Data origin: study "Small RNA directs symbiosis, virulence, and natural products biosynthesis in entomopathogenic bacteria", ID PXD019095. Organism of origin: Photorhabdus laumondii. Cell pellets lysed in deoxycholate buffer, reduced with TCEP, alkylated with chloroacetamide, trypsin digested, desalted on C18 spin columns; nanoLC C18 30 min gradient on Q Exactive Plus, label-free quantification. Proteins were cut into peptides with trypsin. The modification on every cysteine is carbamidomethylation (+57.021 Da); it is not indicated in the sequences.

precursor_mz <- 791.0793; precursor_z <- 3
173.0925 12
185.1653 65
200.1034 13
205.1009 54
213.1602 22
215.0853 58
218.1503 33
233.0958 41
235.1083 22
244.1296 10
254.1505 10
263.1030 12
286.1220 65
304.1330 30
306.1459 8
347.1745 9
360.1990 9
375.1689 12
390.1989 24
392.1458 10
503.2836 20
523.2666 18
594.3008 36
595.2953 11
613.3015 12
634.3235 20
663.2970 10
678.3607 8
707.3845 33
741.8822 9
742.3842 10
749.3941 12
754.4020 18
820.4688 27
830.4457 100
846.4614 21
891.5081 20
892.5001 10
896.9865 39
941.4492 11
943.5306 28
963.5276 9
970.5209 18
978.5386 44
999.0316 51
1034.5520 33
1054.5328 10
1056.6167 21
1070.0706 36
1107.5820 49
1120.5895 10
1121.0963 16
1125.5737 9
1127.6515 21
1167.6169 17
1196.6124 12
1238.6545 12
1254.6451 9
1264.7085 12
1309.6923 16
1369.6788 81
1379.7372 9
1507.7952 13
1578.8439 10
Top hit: MTAAGFTLAGADHAIIPVMLGDAK, 99%
Monoisotopic mass: 2370.2076 Da; Precursor mass error: +3.6 ppm; Explained intensity: 58%; Backbone bonds with an ion: 19 of 23; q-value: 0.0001; Protein: 2-amino-3-ketobutyrate coenzyme A ligase (kbl, A0A6L9JRC1); Order not fixed by the main ion series: G10-A11, P17-V18, G21-D22, A23-K24
Peak assignments: 173.0925 internal TA, 200.1034 internal AAG, 205.1009 a2, 215.0853 b2-H2O, 218.1503 y2, 233.0958 b2, 244.1296 internal TAA, 286.1220 b3-H2O, 304.1330 b3, 306.1459 internal GFT, 347.1745 a4, 375.1689 b4, 390.1989 y4, 503.2836 y5, 613.3015 internal PVMLGD, 634.3235 y6, 754.4020 y15 2+, 830.4457 y8, 846.4614 y17 2+, 896.9865 y18 2+, 943.5306 y9, 970.5209 y19 2+, 999.0316 y20 2+, 1034.5520 y21 2+, 1056.6167 y10, 1070.0706 y22 2+, 1120.5895 y23 2+, 1121.0963 y23 2+ isotope, 1127.6515 y11, 1264.7085 y12, 1379.7372 y13, 1507.7952 y15, 1578.8439 y16